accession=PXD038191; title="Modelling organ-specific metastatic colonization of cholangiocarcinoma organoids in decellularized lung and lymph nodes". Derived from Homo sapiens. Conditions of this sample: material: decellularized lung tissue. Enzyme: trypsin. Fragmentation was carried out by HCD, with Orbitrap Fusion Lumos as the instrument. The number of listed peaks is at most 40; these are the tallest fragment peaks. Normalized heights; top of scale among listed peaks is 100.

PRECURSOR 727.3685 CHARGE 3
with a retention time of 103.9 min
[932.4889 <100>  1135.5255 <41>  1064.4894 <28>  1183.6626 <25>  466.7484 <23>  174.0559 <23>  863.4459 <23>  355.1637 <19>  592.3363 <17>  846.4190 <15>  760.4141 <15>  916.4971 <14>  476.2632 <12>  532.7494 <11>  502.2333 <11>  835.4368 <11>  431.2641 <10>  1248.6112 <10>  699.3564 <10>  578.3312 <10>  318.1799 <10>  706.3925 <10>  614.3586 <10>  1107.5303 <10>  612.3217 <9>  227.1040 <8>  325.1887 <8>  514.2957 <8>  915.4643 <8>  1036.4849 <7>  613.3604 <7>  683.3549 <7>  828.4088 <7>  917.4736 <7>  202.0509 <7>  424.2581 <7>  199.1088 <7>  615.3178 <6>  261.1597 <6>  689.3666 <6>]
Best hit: FLVHDSFW[Dioxidation]ALPEQFLGNK
Probability correct: 90%
Modified residues: dioxidation on W8
Error: +4.5 ppm
Bonds covered: 12 of 17
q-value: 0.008
Neutral mass: 2179.084 Da
Order not shown by the fragments: F1-L2, V3-D5, G16-K18
Identified fragments: 932.4889: y8, 1135.5255: b9, 1064.4894: b8, 466.7484: y8^2+, 355.1637: int PEQ, 846.4190: b7, 532.7494: b8^2+, 502.2333: int PEQF, 835.4368: y7, 431.2641: y4, 1248.6112: b10, 699.3564: b6, 578.3312: y5, 318.1799: y3, 706.3925: y6, 1107.5303: a9, 612.3217: b5, 227.1040: int PE, 915.4643: y8-NH3, 828.4088: b7-H2O, 199.1088: int PE-CO, 615.3178: int PEQFL, 261.1597: b2, 689.3666: y6-NH3